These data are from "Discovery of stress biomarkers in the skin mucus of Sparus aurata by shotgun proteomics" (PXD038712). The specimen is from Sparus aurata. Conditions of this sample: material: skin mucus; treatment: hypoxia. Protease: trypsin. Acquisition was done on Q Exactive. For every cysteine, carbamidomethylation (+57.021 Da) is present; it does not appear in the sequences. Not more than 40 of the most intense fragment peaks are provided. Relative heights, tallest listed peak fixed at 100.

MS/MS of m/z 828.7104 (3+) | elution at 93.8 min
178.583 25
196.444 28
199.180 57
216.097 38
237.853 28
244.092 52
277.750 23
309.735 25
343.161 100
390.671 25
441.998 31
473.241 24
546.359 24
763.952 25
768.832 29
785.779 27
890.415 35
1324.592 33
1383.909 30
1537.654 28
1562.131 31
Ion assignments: 1324.592 = y10 | 768.832 = y12^2+ +PD | 244.092 = b2 +NE | 343.161 = b3 +V | 216.097 = a2
Call: NEVILYSEPDFQGECHYIDR
Assignment confidence: 0.60
Observed mass: 2483.109 Da